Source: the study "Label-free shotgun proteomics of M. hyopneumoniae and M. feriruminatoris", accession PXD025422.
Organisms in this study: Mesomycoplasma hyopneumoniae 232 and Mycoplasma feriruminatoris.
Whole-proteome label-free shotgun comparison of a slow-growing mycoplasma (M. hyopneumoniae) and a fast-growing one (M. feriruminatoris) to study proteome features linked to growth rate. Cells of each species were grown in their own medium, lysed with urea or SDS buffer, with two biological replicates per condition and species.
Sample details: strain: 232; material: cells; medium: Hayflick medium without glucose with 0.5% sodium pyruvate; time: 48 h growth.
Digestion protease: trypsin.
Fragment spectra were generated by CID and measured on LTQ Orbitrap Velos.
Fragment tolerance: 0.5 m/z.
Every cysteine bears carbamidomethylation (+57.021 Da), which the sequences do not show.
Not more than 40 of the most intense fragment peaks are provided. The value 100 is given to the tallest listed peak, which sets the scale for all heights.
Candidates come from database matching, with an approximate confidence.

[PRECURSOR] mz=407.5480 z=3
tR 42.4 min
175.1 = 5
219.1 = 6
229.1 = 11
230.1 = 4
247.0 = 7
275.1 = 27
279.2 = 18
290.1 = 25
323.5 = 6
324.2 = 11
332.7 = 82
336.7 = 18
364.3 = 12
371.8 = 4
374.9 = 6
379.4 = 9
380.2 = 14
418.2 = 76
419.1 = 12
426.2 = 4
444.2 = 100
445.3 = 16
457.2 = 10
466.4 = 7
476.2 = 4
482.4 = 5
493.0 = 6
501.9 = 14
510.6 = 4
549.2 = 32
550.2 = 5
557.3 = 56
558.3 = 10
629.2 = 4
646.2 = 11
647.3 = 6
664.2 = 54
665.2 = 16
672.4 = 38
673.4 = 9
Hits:
1. KTTLIDMQDR (0.99)
Mods: none; Molecular formula: C50H89N15O18S; Monoisotopic mass: 1219.6231 Da; Precursor error: -0.7 ppm; Backbone bonds with an ion: 6 of 9; Protein: NADH oxidase (NOxase) (nox, Q601A3); Location: 174-183; Observed mass: 1219.622 Da; Order taken from the database: K1-L4
Assignments: 175.1: y1, 275.1: y4^2, 279.2: b5^2, 290.1: y2, 332.7: y5^2, 336.7: b6^2, 380.2: y6-18^2, 418.2: y3, 419.1: y3 13C, 426.2: b4-18, 444.2: b4, 445.3: b4 13C, 457.2: b8-18^2, 466.4: b8^2, 549.2: y4, 550.2: y4 13C, 557.3: b5, 558.3: b5 13C, 646.2: y5-18, 664.2: y5, 665.2: y5 13C, 672.4: b6, 673.4: b6 13C